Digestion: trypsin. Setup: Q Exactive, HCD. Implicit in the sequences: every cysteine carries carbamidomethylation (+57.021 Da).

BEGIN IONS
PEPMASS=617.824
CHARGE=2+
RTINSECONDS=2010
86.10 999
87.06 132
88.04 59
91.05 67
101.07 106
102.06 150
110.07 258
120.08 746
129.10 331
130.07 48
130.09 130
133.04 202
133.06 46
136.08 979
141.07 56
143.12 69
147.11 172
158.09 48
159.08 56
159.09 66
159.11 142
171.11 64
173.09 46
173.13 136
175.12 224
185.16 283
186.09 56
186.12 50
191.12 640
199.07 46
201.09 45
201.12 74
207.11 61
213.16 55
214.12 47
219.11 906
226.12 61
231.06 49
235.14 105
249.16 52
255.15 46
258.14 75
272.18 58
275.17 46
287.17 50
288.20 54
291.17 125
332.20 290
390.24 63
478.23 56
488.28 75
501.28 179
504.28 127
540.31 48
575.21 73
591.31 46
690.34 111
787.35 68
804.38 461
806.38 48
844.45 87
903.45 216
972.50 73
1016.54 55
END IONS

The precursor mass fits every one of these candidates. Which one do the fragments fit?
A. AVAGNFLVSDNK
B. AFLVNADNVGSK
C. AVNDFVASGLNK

B
Series b and y, matched ions: 2 for A, 10 for B and 3 for C.

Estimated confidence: secure
Annotated peaks: 86.10 [imm. L/I], 87.06 [imm. N], 88.04 [imm. D], 120.08 [imm. F], 129.10 [y1-H2O], 130.09 [y1-NH3], 147.11 [y1], 158.09 [internal NA-CO], 185.16 [internal LV-CO], 186.09 [internal NA], 186.12 [internal VN-CO], 191.12 [a2], 213.16 [internal LV], 214.12 [internal VN], 219.11 [b2], 291.17 [y3], 332.20 [b3], 390.24 [y4], 504.28 [y5], 690.34 [y7], 787.35 [y8-NH3], 804.38 [y8], 903.45 [y9], 1016.54 [y10]